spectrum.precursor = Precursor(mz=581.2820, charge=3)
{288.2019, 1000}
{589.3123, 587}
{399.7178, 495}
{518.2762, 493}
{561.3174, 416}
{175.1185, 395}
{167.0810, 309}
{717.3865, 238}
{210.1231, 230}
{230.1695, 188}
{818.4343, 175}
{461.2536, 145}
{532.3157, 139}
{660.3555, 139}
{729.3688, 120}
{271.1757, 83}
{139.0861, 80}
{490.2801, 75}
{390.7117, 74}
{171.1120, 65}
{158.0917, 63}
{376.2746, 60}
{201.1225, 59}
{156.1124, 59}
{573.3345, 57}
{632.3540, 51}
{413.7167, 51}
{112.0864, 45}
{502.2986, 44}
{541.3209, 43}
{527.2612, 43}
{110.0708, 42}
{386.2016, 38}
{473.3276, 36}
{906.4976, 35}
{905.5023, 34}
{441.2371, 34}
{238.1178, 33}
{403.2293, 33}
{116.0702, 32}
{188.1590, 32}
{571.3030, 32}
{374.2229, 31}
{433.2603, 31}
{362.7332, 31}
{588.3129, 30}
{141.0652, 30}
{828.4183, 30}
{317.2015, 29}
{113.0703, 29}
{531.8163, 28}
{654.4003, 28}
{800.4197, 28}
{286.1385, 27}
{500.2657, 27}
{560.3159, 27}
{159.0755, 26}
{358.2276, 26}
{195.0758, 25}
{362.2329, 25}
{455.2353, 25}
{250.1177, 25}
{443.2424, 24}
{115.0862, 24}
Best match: [+229.1629]-SGSGAAS[+79.9663]PTGSAVDIR
Conf.: 0.99
Close rivals: none
Formula: C65[13C]4H118N20[15N]O29P; Error: -0.3 ppm; Intensity explained: 68%; Bond coverage: 13 of 15; Source protein: Neuroblast differentiation-associated protein AHNAK (AHNAK, Q09666); Protein positions: 210-225; Measured neutral mass: 1740.824 Da
Explained peaks: 175.12 y(1); 288.20 y(2); 403.23 y(3); 502.30 y(4); 573.33 y(5); 717.39 y(7); 818.43 y(8); 317.20 b(1); 374.22 b(2); 461.25 b(3); 518.28 b(4); 589.31 b(5); 660.36 b(6); 158.09 y(1)-NH3; 271.18 y(2)-NH3; 386.20 y(3)-NH3; 800.42 y(8)-H2O; 443.24 b(3)-H2O; 500.27 b(4)-H2O; 571.30 b(5)-H2O; 729.37 b(7)-H3PO4; 433.26 a(3); 490.28 a(4); 561.32 a(5); 632.35 a(6); 141.07 internal TG-H2O; 159.08 internal TG; 171.11 internal AV; 286.14 internal AVD; 112.09 imm R-NH3; 230.17 tag ion

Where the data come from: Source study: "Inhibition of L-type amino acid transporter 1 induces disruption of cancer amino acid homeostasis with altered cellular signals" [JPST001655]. The sample analysed here came from Homo sapiens. Recorded for this sample: material: biliary tract cancer cells; strain: KKU-055; time: 30 min; extract: Fe(III)-IMAC phosphopeptide enrichment. Proteolytic enzyme: trypsin. Instrument of acquisition: Q Exactive.